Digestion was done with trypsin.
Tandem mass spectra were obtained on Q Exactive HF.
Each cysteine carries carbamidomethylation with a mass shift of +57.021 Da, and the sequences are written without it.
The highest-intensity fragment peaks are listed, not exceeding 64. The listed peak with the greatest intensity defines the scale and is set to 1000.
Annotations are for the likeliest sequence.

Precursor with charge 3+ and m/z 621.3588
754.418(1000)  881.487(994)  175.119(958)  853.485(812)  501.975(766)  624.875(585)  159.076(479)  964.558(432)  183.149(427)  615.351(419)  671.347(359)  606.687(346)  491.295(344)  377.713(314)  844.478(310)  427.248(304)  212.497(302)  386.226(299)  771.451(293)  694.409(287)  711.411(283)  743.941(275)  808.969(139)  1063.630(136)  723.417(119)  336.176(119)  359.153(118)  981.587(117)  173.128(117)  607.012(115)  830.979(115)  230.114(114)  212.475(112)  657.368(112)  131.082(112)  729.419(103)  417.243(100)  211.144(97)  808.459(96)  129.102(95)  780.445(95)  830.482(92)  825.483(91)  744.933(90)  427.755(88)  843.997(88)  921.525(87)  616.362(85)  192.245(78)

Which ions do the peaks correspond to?
175.119 y1 +R, 417.243 y3 +IE, 771.451 y6 +PTR, 386.226 y6(2+), 981.587 y8 +PL, 491.295 y8(2+), 624.875 y11(2+) +GPI, 159.076 b2 +TG, 230.114 b3 +A, 359.153 b4 +E, 671.347 b7 +VRG, 336.176 b7(2+), 881.487 b9 +PI, 723.417 b14(2+), 844.478 b16(2+) +IE, 657.368 y5-NH3, 754.418 y6-NH3, 377.713 y6-NH3(2+), 964.558 y8-NH3, 616.362 y11-NH3(2+), 694.409 y12-NH3(2+), 743.941 y13-NH3(2+), 808.459 y14-NH3(2+), 843.997 y15-NH3(2+), 131.082 a2, 853.485 a9, 615.351 precursor-H2O(3+), 183.149 internal PI-CO, 211.144 internal PI

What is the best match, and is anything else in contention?
TGAEVRGPIPLPTRIER
Certainty: 99%

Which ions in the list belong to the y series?
y1, y3, y6, y8 and y11.

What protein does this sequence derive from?
Small ribosomal subunit protein uS10 (rpsJ, A0A1I7NCV4, Hyphomicrobium facile), residues 32 to 48.